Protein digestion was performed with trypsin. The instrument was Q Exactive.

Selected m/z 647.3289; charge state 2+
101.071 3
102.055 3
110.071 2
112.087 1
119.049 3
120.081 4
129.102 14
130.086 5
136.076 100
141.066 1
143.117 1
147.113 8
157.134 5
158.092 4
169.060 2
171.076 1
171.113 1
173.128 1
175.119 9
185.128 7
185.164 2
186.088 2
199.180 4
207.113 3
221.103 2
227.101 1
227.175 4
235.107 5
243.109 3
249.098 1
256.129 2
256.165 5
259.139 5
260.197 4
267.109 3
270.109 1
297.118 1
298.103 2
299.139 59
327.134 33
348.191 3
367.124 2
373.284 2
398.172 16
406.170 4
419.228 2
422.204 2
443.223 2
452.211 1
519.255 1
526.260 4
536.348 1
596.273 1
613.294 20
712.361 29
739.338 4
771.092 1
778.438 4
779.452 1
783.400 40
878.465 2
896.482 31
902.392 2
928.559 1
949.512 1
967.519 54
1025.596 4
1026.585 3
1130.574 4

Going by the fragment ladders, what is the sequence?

A neutral mass of 1292.643 Da follows from the precursor at m/z 647.3289 with charge 2+.

Start at 19.018 (water plus a proton) and follow the y series from the C-terminus:
y1 175.119: +156.101 = R
y 526.260: +351.141 = an unassigned stretch
y 613.294: +87.034 = S
y 712.361: +99.067 = V
y 783.400: +71.039 = A
y 896.482: +113.082 = L/I
y 967.519: +71.037 = A
y 1130.574: +163.055 = Y
Interval from the last y ion to the full peptide (MH+): 163.08 = Y

b ladder as read from the N-terminus, with a proton (1.007) as the base:
b2 327.134: +326.127 = a gap consistent with Y + Y
b3 398.172: +71.038 = A

Combined: YYALAVS<351.141>R. These steps give only the mass of each gap. L is written for L/I.

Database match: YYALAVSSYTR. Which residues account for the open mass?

351.141 = SYT (calculated 351.143)
Calculated mass 1292.640 Da; observed 1292.643 Da.

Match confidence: 0.99
Peak identities: y1+ (175.119), y4+ (526.260), y5+ (613.294), y6+ (712.361), y7+ (783.400), y8+ (896.482), y9+ (967.519), y10+ (1130.574), b2+ (327.134), b3+ (398.172), y1-NH3+ (158.092), y2-NH3+ (259.139), y3-NH3+ (422.204), y8-H2O+ (878.465), y9-H2O+ (949.512), a2+ (299.139), internal-AV-CO (143.117), internal-AL-CO (157.134), internal-AV (171.113), internal-AL (185.128), internal-YA-CO (207.113), internal-YA (235.107), internal-ALA (256.165), internal-YAL (348.191), internal-YALA (419.228), immonium R-NH3 (112.087), immonium Y (136.076)